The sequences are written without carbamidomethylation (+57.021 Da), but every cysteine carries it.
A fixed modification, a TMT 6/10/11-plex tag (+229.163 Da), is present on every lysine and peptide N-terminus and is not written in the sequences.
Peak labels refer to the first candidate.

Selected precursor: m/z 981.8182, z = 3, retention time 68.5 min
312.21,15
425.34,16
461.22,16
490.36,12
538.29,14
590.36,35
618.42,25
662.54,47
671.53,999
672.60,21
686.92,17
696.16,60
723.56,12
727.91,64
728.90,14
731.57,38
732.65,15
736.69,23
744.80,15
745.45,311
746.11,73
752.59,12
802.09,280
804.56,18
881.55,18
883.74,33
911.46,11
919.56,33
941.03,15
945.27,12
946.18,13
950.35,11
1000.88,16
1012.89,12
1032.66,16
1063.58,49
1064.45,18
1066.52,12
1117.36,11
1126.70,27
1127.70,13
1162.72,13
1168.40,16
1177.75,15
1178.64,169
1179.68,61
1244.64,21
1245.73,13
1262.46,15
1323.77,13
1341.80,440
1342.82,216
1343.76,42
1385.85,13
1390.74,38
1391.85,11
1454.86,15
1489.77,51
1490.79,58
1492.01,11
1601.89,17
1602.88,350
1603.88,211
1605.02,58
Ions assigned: 590.36 is y5, 919.56 is y8, 1244.64 is y11, 1341.80 is y12, 671.53 is y12²⁺, 1454.86 is y13, 727.91 is y13²⁺, 883.74 is y16²⁺, 618.42 is b3, 1063.58 is b7, 1178.64 is b8, 1390.74 is b10, 1489.77 is b11, 745.45 is b11²⁺, 1602.88 is b12, 802.09 is b12²⁺, 662.54 is y12-H2O²⁺, 1064.45 is b7 isotope, 1179.68 is b8 isotope, 1245.73 is y11 isotope, 1342.82 is y12 isotope, 1391.85 is b10 isotope, 1490.79 is b11 isotope, 1603.88 is b12 isotope
Suggested sequence: FLQNSDEDPDVIPPDLDTIEGQTR
Assignment confidence: 0.99
Not ruled out: none close
Elemental formula: C124[13C]4H200N31[15N]O47; Monoisotopic mass: 2942.4348 Da; Mass error: -0.7 ppm; Bonds covered: 9 of 23; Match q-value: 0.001; Protein match: 2-oxoglutarate dehydrogenase, mitochondrial (PECAL_3P28870, A0A8J2WZW8); Location: 784-807; Taxon: Pelagomonas calceolata; Order taken from the database: F1-Q3, N4-E7, P9-D10, P14-L16, D17-I19, E20-R24

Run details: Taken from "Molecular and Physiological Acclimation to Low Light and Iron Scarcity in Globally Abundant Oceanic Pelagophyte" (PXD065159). The sample analysed here came from Pelagomonas calceolata. Cell pellets lysed, proteins reduced, alkylated, trypsin digested, C18 desalted, TMT10plex labelled with pooled reference channels, five sets fractionated by high-pH C18 and analysed on an LTQ Orbitrap Velos. The sample: strain: CCMP1756; material: cells; medium: Aquil synthetic seawater; mixed conditions: iron replete, deplete and resupply at high and low light, day and night, plus pooled reference; fraction: 10. Digestion protease: trypsin. Spectra were acquired by CID fragmentation; the instrument was LTQ Orbitrap Velos. MS2 resolution: low (0.5 m/z tolerance).